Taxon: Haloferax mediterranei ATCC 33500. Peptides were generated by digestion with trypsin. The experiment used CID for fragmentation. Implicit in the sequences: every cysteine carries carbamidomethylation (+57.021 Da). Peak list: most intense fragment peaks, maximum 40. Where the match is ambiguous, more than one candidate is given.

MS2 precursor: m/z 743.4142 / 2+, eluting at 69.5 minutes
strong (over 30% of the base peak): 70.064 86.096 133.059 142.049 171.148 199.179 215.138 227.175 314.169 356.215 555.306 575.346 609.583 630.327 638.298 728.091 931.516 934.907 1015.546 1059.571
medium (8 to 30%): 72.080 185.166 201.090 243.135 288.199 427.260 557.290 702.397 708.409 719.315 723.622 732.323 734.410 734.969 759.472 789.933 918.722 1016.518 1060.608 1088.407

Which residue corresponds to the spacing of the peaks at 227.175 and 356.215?
The gap equals 129.040 and corresponds to glutamate (E), which has a residue mass of 129.043.

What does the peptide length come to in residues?
A total of 14 residues.

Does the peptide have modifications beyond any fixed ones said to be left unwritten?
No reportable modification.

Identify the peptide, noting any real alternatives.
ILEAQGDAISTVLR
Assignment confidence: 0.99

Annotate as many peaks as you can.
[(288.199, "y2+"), (575.346, "y5+"), (759.472, "y7+"), (931.516, "y9+"), (1059.571, "y10+"), (630.327, "y12++"), (227.175, "b2+"), (356.215, "b3+"), (427.260, "b4+"), (555.306, "b5+"), (557.290, "y11-NH3++"), (199.179, "a2+"), (734.410, "parent-H2O++"), (314.169, "internal LEA"), (72.080, "Imm-V"), (86.096, "Imm-L/I")]